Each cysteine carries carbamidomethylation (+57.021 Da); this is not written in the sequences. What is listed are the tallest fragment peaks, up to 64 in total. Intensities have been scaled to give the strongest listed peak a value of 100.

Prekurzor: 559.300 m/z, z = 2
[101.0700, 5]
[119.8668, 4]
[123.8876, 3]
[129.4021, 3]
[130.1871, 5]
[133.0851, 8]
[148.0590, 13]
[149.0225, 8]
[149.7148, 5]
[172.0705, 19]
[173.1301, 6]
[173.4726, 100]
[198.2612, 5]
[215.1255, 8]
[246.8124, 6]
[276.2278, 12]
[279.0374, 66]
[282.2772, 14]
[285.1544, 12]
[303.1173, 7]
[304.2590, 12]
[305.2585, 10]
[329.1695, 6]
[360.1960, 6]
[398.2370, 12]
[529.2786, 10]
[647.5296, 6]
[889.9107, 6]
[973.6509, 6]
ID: [+43.0058]-QLLMLQSLE
Reliability: 90%
Could also be: none in contention
Elemental formula: C48H84N12O16S
Monoisotopic mass: 1116.5849 Da
Explained intensity: 18%
Bond coverage: 5 of 8
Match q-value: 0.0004
Protein's organism: Labeo rohita
Peak assignments:
mz,ion
101.0700,imm Q
148.0590,y1
172.0705,b1
285.1544,b2
398.2370,b3
529.2786,b4

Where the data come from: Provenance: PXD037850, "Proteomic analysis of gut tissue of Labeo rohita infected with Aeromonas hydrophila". Species sampled: Labeo rohita. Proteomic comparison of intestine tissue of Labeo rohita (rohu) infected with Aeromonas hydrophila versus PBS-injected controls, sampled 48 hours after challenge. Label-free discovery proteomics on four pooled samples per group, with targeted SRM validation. Conditions of this sample: material: intestine tissue; treatment: vehicle (PBS injection); time: 48 hours post infection. Enzyme: trypsin. Instrument used: Orbitrap Fusion. Fragmentation used: HCD.